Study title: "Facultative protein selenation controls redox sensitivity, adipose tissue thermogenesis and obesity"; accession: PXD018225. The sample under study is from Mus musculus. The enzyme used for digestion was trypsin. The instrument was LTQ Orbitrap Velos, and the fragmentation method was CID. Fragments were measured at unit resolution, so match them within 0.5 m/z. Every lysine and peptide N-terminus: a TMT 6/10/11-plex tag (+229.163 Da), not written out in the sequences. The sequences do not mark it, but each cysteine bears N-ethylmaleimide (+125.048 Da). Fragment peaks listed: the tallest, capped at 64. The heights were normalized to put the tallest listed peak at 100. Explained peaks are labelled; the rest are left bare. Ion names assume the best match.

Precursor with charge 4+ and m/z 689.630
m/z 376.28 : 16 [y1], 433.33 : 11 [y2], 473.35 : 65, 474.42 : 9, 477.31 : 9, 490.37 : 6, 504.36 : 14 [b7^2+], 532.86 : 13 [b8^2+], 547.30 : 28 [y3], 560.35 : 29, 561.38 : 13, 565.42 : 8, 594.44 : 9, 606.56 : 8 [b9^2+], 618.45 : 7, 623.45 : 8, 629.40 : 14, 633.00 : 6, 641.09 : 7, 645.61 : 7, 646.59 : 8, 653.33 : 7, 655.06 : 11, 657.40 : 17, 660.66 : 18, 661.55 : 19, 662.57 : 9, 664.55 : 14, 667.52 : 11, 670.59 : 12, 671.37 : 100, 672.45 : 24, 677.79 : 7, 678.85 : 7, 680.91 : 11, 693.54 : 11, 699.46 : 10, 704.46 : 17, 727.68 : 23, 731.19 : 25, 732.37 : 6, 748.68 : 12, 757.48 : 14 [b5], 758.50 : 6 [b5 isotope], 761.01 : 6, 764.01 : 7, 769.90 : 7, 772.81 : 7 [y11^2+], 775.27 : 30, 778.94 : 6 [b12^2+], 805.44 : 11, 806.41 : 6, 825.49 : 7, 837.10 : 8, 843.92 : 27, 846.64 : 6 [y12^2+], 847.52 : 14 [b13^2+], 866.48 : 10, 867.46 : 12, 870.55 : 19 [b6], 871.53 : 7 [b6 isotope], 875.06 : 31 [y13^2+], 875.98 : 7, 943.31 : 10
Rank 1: FALPVLHGFITMHSCSINGK, probability 0.99
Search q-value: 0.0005; From protein: Phosphatidylinositol-3-phosphatase SAC1 (Sacm1l, Q9EP69); Taxon: Mus musculus; Neutral mass: 2754.491 Da; Residues the ladder does not order: F1-V5, I10-M12, S14-I17